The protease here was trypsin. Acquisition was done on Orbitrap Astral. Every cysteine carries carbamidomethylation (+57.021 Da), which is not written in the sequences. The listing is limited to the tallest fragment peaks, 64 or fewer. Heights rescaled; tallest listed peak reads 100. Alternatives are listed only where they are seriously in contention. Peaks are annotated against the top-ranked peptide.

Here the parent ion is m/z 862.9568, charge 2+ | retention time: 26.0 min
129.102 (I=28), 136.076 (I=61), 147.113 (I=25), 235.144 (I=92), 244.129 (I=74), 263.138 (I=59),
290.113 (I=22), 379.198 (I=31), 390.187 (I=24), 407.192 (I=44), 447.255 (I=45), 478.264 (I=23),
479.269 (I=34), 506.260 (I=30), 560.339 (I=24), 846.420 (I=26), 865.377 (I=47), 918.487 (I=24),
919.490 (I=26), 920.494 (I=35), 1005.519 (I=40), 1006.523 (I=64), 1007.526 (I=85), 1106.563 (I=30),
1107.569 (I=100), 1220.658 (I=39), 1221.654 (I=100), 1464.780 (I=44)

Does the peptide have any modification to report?
No.

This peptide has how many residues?
Peptide length = 17 residues.

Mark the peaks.
147.113 [y1], 447.255 [y4], 560.339 [y5], 918.487 [y9], 1005.519 [y10], 1106.563 [y11], 263.138 [b2], 407.192 [b4], 506.260 [b5], 129.102 [y1-H2O], 235.144 [a2], 379.198 [a4], 478.264 [a5], 244.129 [internal SGV], 136.076 [Imm-Y], 919.490 [y9 iso1]

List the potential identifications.
VYSGVLTSGDSVINSVK (prob. 0.99)

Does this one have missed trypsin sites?
None were missed.

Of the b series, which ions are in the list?
b2, b4 and b5.

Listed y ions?
y1, y4, y5, y9, y10 and y11.